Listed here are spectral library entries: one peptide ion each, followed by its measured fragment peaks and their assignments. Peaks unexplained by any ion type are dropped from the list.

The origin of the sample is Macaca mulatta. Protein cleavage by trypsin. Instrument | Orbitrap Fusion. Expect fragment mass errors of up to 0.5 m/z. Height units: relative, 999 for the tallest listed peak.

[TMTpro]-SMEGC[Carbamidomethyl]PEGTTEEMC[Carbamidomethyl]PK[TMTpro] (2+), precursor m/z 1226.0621
<pre>
451.32(121) y1
523.29(91) b2
548.36(982) y2
549.40(151) y2 isotope
652.34(349) b3
653.35(81) b3 isotope
708.42(396) y3
709.38(218) b4
839.46(370) y4
840.41(113) y4 isotope
841.43(277) a5
869.42(859) b5
870.43(279) b5 isotope
968.47(287) y5
969.47(122) y5 isotope
1095.51(551) b7
1096.47(269) b7 isotope
1097.54(158) y6
1098.50(86) y6 isotope
1198.59(224) y7
1199.55(195) y7 isotope
1217.13(80) precursor-H2O^2+
1253.55(114) b9
1299.69(102) y8
1354.64(83) b10
1356.67(555) y9
1357.67(325) y9 isotope
1465.72(80) b11-H2O
1483.72(252) b11
1484.70(198) b11 isotope
1485.67(81) y10
1564.82(79) y11-H2O
1565.79(84) y11-NH3
1582.79(999) y11
1583.77(893) y11 isotope
1612.72(328) b12
1613.77(268) b12 isotope
1742.65(85) y12
1743.66(460) b13
1744.72(521) b13 isotope
1799.86(381) y13
1800.88(360) y13 isotope
1903.81(712) b14
1904.82(659) b14 isotope
1928.92(89) y14
1929.97(101) y14 isotope
</pre>
Conf.: 0.99